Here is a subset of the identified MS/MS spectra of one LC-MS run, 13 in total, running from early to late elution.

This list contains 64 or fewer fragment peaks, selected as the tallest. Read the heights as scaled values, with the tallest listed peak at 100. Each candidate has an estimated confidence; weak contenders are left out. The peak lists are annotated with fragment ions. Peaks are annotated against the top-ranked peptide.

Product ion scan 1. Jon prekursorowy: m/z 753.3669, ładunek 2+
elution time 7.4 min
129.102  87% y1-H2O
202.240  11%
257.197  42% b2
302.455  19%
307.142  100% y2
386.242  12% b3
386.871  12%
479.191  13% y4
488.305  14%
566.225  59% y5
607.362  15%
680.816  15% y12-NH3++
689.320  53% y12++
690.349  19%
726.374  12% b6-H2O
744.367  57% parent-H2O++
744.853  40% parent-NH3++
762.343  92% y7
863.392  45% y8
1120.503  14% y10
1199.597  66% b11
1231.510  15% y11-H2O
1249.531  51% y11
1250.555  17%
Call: KKEQETPVSGDC(cam)K
How sure: 99%
Chemical formula: C61H104N18O24S
Error: +0.1 ppm
Measured neutral mass: 1504.719 Da
Stretches of unproven order: Q4-E5, P7-V8, G10-D11, C12-K13

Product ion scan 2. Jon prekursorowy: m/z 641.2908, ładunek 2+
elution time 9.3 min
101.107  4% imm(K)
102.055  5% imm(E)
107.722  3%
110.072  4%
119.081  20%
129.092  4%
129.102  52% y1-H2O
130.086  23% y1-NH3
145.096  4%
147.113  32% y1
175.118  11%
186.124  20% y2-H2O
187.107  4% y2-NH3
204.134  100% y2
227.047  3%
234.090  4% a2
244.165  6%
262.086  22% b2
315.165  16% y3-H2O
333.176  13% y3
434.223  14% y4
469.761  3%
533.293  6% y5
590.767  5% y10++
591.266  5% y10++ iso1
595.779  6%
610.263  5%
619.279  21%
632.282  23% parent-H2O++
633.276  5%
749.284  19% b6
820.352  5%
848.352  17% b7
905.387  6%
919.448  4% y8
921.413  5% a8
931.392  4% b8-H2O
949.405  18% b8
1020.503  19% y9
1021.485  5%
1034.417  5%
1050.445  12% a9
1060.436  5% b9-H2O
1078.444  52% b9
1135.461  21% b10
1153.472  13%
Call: TC(cam)TDRDVTEGK
How sure: 99%
Chemical formula: C49H84N16O22S
Error: +0.3 ppm
Measured neutral mass: 1280.567 Da
Stretches of unproven order: D4-D6

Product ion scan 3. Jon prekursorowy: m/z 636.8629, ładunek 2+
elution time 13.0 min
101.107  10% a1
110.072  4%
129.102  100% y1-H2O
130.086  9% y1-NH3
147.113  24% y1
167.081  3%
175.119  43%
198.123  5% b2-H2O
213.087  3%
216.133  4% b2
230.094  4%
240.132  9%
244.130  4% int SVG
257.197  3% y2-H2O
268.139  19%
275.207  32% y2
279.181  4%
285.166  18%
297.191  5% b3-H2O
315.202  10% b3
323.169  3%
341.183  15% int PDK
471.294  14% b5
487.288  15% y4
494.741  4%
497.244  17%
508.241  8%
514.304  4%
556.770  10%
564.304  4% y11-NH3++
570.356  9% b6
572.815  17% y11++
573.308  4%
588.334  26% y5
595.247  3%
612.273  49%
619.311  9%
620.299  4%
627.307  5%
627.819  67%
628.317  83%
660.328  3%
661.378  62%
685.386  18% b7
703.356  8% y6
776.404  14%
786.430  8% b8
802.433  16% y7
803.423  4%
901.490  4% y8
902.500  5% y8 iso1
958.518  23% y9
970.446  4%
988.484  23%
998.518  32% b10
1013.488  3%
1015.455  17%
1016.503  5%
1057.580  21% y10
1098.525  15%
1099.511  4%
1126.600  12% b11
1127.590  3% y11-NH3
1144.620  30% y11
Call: KSVGVVDTPDKK
How sure: 99%
Chemical formula: C55H97N15O19
Error: +2.1 ppm
Measured neutral mass: 1271.711 Da
Stretches of unproven order: P9-D10
Probable second peptide in the scan: QRPDDFPNKR/2 at m/z 636.83, with y1 175.119, b2 285.166, b4 497.244, b5 612.273, y5 661.378, y6 776.404, y8 988.484, b9 1098.525

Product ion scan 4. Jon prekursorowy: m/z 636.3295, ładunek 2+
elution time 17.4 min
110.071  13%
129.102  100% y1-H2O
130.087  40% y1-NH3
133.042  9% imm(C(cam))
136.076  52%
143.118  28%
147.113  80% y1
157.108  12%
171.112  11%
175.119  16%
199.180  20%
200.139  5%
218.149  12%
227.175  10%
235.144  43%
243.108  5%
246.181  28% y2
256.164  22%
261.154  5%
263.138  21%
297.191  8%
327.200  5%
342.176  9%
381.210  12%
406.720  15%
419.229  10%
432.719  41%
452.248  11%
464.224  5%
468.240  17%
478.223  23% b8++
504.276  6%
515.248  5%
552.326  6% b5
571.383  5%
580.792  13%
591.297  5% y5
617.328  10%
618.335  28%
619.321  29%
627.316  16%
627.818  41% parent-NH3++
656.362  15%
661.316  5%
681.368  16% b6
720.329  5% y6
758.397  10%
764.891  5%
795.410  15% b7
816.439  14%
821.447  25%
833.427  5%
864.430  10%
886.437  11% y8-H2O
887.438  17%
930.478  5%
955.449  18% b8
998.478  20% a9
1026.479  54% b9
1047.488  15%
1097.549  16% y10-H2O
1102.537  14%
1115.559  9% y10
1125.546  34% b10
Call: RPNAIENC(cam)AVK
How sure: 99%
Chemical formula: C52H90N18O17S
Error: -0.6 ppm
Measured neutral mass: 1270.644 Da
Stretches of unproven order: P2-I5

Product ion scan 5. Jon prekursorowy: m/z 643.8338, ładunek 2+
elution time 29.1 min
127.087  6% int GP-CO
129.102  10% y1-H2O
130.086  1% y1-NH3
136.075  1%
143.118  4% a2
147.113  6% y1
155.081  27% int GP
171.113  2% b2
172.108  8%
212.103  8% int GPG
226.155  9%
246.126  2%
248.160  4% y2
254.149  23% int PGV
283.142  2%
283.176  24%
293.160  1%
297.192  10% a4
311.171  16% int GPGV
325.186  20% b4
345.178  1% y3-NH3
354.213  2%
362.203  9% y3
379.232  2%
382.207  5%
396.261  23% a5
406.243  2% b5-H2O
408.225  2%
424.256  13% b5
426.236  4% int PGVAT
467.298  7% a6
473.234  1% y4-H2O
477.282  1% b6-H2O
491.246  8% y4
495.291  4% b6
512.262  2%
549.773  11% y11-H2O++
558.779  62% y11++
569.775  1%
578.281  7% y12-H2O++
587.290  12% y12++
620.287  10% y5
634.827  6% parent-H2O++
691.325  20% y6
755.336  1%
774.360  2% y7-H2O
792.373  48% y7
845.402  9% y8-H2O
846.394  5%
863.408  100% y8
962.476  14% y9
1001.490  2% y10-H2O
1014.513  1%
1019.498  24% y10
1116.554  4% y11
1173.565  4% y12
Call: LGPGVATAEENTK
How sure: 99%
Chemical formula: C54H91N15O21
Error: +1.3 ppm
Measured neutral mass: 1285.653 Da
Stretches of unproven order: none

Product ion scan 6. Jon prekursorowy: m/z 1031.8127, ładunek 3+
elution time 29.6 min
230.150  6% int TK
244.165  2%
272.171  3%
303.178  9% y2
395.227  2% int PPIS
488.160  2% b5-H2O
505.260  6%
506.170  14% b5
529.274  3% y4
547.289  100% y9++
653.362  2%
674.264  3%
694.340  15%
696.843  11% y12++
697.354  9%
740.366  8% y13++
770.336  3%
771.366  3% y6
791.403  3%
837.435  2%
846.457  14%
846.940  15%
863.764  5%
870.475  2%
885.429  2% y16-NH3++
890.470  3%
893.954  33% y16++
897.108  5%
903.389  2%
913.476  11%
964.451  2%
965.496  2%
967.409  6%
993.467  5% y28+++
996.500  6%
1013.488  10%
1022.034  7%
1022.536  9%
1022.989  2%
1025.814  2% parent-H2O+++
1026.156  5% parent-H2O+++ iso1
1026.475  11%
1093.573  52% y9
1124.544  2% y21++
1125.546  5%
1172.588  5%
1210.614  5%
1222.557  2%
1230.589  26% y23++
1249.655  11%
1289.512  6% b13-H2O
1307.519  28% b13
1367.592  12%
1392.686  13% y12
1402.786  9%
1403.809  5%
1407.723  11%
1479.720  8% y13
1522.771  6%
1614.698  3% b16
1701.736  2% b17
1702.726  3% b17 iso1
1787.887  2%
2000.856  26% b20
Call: DSSDTKPDGSSTEPPISPSDPPKNQPEQR
How sure: 90%
Chemical formula: C127H201N37O53
Error: -0.3 ppm
Measured neutral mass: 3092.416 Da
Stretches of unproven order: S2-T5, P7-D8, G9-E13, P14-I16, P18-D20, P21-K23, N24-Q25, P26-E27, Q28-R29

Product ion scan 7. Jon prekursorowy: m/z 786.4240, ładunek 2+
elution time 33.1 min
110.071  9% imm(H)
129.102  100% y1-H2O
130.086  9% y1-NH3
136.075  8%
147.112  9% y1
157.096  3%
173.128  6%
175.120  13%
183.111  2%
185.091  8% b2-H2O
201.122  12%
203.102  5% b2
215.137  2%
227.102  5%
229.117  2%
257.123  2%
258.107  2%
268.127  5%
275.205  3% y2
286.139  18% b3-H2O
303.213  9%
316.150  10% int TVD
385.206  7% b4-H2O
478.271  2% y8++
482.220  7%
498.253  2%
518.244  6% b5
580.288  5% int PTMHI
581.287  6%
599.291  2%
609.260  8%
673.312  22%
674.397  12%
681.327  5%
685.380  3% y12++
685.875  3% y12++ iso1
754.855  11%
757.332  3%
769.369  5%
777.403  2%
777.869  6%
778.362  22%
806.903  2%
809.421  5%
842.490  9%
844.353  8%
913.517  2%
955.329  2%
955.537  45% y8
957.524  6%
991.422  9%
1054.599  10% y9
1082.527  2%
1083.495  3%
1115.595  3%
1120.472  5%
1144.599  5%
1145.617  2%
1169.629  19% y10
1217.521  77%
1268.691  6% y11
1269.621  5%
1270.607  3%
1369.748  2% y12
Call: TTTVDVPTMHITKK
How sure: 99%
Chemical formula: C68H118N18O22S
Error: -3.5 ppm
Measured neutral mass: 1570.833 Da
Stretches of unproven order: P7-T12
Probable second peptide in the scan: EVKPEFSGTYTC(cam)R/2 at m/z 787.37, with b2 229.117, y7 844.353, y8 991.422, y9 1120.472, y10 1217.521

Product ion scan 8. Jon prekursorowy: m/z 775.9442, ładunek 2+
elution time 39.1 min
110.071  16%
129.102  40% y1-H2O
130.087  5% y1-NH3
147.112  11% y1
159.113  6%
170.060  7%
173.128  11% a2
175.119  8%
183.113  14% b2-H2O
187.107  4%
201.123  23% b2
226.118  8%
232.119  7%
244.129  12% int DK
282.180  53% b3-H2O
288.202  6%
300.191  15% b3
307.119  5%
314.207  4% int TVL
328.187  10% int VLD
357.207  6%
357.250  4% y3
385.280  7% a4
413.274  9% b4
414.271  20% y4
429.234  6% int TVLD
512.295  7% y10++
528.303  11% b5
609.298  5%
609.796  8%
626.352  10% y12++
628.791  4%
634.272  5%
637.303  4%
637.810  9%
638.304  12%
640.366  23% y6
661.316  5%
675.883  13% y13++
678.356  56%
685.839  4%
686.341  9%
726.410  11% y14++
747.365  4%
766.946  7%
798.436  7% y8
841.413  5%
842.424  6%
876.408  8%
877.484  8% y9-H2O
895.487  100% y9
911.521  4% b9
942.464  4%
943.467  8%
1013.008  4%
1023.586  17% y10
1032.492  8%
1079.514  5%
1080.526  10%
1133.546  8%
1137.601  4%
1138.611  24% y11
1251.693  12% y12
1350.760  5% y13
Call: VTVLDKPGTPEGPIK
How sure: 99%
Chemical formula: C70H119N17O22
Error: +1.5 ppm
Measured neutral mass: 1549.874 Da
Stretches of unproven order: G8-T9, P10-E11, P13-I14

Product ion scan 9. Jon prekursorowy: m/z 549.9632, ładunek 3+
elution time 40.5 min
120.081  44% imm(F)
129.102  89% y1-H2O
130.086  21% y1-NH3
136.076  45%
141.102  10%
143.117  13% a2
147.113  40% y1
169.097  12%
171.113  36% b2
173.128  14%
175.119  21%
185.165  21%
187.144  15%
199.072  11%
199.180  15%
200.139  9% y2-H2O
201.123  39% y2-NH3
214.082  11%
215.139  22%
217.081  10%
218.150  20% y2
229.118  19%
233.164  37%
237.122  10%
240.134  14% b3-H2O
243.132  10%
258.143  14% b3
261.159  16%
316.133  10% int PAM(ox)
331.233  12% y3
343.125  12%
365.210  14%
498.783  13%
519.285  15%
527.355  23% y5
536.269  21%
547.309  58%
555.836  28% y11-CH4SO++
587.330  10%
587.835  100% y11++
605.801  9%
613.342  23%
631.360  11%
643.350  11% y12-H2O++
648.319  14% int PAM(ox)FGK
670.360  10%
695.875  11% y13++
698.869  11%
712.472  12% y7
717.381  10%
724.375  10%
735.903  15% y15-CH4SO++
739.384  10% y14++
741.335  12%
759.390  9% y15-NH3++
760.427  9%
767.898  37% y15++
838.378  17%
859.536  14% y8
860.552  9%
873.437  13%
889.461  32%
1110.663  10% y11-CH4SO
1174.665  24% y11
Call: IGSSEPAM(ox)FGKPVLAK
How sure: 99%
Chemical formula: C74H122N18O22S
Error: -1.5 ppm
Measured neutral mass: 1646.868 Da
Stretches of unproven order: S4-E5, P6-M8, G10-K11, P12-V13

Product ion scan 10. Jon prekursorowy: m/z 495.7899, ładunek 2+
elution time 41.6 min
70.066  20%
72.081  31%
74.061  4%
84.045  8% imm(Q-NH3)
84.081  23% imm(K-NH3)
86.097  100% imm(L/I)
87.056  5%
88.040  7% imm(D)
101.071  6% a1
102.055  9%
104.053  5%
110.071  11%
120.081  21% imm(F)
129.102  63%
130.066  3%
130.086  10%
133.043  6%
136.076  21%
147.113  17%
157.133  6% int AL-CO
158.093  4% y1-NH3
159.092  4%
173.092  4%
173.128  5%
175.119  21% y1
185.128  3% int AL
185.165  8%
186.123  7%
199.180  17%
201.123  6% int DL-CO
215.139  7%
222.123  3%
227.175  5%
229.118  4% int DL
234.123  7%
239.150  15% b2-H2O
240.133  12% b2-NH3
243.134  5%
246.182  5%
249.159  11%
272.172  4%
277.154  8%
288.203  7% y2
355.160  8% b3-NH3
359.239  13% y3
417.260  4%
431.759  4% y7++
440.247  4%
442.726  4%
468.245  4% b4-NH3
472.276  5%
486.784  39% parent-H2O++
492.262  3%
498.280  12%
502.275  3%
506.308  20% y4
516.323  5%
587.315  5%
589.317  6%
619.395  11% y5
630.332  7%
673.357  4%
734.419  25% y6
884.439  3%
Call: QKDLFALR
How sure: 99%
Chemical formula: C45H75N13O12
Error: -0.6 ppm
Measured neutral mass: 989.565 Da
Stretches of unproven order: none

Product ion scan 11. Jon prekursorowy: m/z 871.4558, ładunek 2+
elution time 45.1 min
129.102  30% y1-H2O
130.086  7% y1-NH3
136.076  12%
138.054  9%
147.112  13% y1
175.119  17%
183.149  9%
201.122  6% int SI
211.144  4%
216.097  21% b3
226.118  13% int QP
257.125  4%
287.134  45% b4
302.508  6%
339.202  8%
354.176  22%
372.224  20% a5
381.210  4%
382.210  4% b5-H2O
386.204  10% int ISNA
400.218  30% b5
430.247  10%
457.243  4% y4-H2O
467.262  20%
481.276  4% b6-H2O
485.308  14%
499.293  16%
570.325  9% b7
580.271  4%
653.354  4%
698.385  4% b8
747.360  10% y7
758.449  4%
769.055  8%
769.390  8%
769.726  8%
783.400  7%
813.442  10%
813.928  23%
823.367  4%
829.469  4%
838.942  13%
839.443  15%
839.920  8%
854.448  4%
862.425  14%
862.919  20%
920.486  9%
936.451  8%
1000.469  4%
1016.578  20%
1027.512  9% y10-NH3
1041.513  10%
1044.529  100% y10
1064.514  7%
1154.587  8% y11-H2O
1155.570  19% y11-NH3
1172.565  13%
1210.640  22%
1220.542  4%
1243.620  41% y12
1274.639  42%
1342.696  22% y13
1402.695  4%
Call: SGAAIVAQPSISNANVDK
How sure: 90%
Chemical formula: C73H124N22O27
Error: -2.1 ppm
Measured neutral mass: 1740.897 Da
Stretches of unproven order: S1-A3, P9-I11, S12-D17
Probable second peptide in the scan: LPQQPIQLNESQM(ox)AK/2 at m/z 870.95, with b2 211.144, b3 339.202, b4 467.262, y5 580.271, y11 1274.639, y12 1402.695

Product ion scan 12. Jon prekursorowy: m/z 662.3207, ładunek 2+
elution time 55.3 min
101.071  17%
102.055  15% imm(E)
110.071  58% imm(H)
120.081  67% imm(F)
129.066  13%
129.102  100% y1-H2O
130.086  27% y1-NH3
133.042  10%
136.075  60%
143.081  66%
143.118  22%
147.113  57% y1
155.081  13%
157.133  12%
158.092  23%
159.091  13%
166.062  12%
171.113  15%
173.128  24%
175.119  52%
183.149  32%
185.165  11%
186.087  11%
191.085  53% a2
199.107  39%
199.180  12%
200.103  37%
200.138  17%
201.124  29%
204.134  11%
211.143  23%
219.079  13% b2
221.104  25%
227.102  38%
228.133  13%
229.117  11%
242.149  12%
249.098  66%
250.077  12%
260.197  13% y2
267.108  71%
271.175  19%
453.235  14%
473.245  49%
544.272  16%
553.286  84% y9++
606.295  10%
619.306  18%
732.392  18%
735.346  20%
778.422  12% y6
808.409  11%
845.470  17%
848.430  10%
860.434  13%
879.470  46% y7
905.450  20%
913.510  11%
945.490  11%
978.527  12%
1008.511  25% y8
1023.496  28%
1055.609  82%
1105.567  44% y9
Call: SMPETSFHFLK
How sure: 99%
Chemical formula: C61H90N14O17S
Error: -4.6 ppm
Measured neutral mass: 1322.627 Da
Stretches of unproven order: S1-M2, S6-F9

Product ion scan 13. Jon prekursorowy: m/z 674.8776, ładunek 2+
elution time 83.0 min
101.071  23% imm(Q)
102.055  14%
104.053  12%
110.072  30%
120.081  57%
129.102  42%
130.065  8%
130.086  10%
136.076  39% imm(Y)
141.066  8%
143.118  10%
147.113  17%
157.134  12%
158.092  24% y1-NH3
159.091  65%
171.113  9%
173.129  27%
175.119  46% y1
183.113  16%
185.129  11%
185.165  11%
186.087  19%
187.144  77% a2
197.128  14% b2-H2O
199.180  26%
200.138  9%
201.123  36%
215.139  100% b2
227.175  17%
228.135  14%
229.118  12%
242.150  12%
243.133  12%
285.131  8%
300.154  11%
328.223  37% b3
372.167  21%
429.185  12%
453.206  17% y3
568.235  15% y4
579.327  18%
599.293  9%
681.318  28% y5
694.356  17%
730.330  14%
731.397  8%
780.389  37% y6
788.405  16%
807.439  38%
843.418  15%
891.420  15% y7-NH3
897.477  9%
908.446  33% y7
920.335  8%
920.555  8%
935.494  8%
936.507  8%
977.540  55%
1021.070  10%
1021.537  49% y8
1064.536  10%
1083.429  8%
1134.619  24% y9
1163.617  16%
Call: TLLLQVLDYDR
How sure: 99%
Chemical formula: C61H101N15O19
Error: +0.6 ppm
Measured neutral mass: 1347.741 Da
Stretches of unproven order: T1-L2, Y9-D10

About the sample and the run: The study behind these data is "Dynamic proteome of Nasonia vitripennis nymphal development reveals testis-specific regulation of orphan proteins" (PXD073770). Organism(s): Nasonia vitripennis. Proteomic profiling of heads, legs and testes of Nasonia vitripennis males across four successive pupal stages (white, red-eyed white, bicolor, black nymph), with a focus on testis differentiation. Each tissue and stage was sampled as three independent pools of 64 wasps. Digestion was done with trypsin. Spectrometer: Q Exactive HF.